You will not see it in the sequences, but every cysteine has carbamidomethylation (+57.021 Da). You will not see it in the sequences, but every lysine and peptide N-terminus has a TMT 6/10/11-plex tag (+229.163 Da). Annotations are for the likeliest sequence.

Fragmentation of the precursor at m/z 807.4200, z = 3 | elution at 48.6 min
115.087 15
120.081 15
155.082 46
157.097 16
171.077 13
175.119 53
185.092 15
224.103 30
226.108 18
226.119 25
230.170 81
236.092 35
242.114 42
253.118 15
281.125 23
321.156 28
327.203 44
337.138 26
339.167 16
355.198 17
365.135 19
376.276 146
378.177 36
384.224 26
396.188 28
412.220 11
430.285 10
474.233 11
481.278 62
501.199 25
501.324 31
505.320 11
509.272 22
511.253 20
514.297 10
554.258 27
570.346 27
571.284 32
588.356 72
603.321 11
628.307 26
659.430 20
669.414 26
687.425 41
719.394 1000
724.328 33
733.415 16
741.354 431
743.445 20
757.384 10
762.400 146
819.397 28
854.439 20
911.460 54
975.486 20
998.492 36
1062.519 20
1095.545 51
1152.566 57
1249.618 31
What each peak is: [(230.170, "intact tag"), (588.356, "b(4)"), (175.119, "y(1)"), (687.425, "b(5)"), (501.324, "b(3)"), (819.397, "y(8)"), (570.346, "b(4)-18"), (669.414, "b(5)-18"), (659.430, "a(5)"), (1062.519, "y(11)"), (975.486, "y(10)"), (120.081, "imm(F)"), (603.321, "y(6)"), (430.285, "b(2)")]
Proposed sequence: SLASVPQQNGFSGVSETAGAQR, probability 90%
Mods: only the fixed ones
Molecular formula: C99[13C]4H167N30[15N]O36
Mass error: +3.6 ppm
Explained intensity: 14%
Cleavages seen: 9 of 21
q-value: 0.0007
From protein: Synaptopodin-2 (Synpo2, Q91YE8)
Precursor neutral mass: 2419.238 Da
Residues whose order the peaks leave open: S1-L2, P6-F11, G13-V14, S15-E16, T17-Q21

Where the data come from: The biological source of the sample is Mus musculus. Sample details: material: skeletal muscle. Proteolytic enzyme: trypsin. What were the spectra measured on? Q Exactive HF.